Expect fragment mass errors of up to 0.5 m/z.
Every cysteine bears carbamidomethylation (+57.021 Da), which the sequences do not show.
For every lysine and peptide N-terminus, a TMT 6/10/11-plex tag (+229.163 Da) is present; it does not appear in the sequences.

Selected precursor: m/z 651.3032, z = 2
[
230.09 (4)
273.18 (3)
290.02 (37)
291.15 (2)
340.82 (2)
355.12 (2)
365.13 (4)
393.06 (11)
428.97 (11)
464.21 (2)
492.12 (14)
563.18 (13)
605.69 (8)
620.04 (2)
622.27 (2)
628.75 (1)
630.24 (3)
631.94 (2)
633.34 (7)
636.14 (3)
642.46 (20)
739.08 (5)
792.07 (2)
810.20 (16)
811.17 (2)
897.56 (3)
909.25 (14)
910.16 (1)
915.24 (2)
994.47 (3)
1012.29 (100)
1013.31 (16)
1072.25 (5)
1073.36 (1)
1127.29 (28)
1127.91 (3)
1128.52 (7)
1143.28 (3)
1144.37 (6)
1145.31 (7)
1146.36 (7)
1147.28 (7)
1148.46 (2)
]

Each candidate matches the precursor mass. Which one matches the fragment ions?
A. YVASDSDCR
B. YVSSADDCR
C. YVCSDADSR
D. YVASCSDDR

Answer: D

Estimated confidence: 0.99
Annotation: 290.02 y2+; 365.13 a1+; 393.06 b1+; 464.21 a2+; 492.12 b2+ or y4+; 563.18 b3+; 642.46 parent-H2O++; 739.08 y6+; 810.20 y7+; 811.17 y7+ isotope; 909.25 y8+; 910.16 y8+ isotope; 1012.29 b7+; 1013.31 b7+ isotope; 1127.29 b8+